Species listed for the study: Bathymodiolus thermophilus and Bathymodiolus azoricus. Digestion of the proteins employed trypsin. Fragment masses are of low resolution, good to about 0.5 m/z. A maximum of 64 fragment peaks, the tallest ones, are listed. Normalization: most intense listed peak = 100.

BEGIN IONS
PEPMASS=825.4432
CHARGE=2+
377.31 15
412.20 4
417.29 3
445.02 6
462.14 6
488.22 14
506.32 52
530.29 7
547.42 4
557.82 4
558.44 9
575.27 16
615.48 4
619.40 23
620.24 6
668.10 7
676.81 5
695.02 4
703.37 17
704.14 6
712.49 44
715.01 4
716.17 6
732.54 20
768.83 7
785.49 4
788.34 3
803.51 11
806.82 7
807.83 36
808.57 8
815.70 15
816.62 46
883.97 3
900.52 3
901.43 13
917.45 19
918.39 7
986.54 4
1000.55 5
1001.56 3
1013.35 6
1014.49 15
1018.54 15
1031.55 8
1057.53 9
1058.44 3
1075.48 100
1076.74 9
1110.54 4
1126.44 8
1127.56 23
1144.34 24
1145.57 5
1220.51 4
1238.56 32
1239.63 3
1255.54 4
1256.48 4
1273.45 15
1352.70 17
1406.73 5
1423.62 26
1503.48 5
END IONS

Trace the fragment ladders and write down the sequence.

Precursor at m/z 825.4432 and 2+, hence neutral mass 1648.872 Da.

y ions in order from the C-terminus, measured from water plus a proton (19.018):
y 377.31: +358.29 = an unresolved gap
y 506.32: +129.01 = E
y 619.40: +113.08 = L/I
y 732.54: +113.14 = L/I
y 803.51: +70.97 = A
y 917.45: +113.94 = N
y 1018.54: +101.09 = T
y 1075.48: +56.94 = G
y 1238.56: +163.08 = Y
y 1352.70: +114.14 = N
y 1423.62: +70.92 = A
Spacing between the final y ion and MH+: 226.26 = a gap that fits E + P, or L/I + L/I (order open)

Stepping through the b ions from the N-terminus, beginning from a proton (1.007):
b 412.20: +411.19 = an unresolved gap
b 575.27: +163.07 = Y
b 1031.55: +456.28 = an unresolved gap
b 1273.45: +241.90 = a gap that fits E + L/I, or K/Q + N (order open)
Mass difference, last b ion to MH+ minus H2O: 358.42 = an unresolved gap

Result: [226.26 Da]ANYGTNALLE[358.29 Da], incomplete where a mass is shown. Each L may be isoleucine.

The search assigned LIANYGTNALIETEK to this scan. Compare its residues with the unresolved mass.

LI weighs 226.168, for the gap of 226.26.
TEK weighs 358.185, for the gap of 358.29.
Calculated mass 1648.867 Da; observed 1648.872 Da.

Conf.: 99%
Peak assignments: 377.31 -> y3 +TEK, 506.32 -> y4 +E, 619.40 -> y5 +I, 732.54 -> y6 +L, 803.51 -> y7 +A, 917.45 -> y8 +N, 1018.54 -> y9 +T, 1075.48 -> y10 +G, 1238.56 -> y11 +Y, 1352.70 -> y12 +N, 676.81 -> y12++, 1423.62 -> y13 +A, 712.49 -> y13++, 768.83 -> y14++ +I, 412.20 -> b4, 575.27 -> b5 +Y, 1031.55 -> b10, 1273.45 -> b12 +IE, 488.22 -> y4-H2O, 785.49 -> y7-H2O, 1000.55 -> y9-H2O, 1057.53 -> y10-H2O, 1220.51 -> y11-H2O, 1406.73 -> y13-NH3, 703.37 -> y13-H2O++, 558.44 -> b5-NH3, 615.48 -> b6-NH3, 901.43 -> b9-NH3, 1014.49 -> b10-NH3, 1126.44 -> b11-H2O, 1127.56 -> b11-NH3, 1255.54 -> b12-H2O, 1256.48 -> b12-NH3, 547.42 -> a5, 816.62 -> prec-H2O++, 620.24 -> y5 iso1, 1239.63 -> y11 iso1